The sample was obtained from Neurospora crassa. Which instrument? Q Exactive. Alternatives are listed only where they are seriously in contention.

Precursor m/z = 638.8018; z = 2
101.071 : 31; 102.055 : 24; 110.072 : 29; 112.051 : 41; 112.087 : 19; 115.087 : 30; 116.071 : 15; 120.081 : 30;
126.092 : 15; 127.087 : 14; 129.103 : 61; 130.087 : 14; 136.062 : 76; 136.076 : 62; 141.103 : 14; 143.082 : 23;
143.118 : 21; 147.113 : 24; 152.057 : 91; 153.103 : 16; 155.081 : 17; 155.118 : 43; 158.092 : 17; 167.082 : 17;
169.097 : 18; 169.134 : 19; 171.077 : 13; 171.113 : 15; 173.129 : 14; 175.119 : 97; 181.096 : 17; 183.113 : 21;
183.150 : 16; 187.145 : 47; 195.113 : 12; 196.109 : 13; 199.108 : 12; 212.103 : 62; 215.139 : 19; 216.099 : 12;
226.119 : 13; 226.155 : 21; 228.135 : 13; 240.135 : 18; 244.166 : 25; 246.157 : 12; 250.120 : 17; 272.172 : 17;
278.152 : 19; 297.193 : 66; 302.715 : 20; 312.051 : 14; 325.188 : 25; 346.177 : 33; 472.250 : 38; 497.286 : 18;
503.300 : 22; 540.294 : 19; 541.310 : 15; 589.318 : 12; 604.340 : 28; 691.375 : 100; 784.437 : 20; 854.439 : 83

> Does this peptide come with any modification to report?
Yes. The peptide carries the following: phosphorylation on S3.

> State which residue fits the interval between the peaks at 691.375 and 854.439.
The match is tyrosine (Y): gap 163.064, residue mass 163.063.

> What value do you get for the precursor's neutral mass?
In daltons, 1275.589, from (m/z − 1.00728) × 2.

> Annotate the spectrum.
* 175.119 = y1+
* 503.300 = y4+
* 604.340 = y5+
* 691.375 = y6+
* 854.439 = y7+
* 143.082 = b2+
* 158.092 = y1-NH3+
* 212.103 = b3-H3PO4+
* 325.188 = b4-H3PO4+
* 115.087 = a2+
* 101.071 = imm(Q)
* 112.087 = imm(R-NH3)
* 136.076 = imm(Y)

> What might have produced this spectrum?
1. AAS(+79.97)LYSTSQLR, high, 99%

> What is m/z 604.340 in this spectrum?
That's y5+ at m/z 604.340, in other words the last 5 residues (TSQLR), charge 1+.

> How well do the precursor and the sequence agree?
That is an error of +2.4 ppm, since the calculated m/z is 638.8003.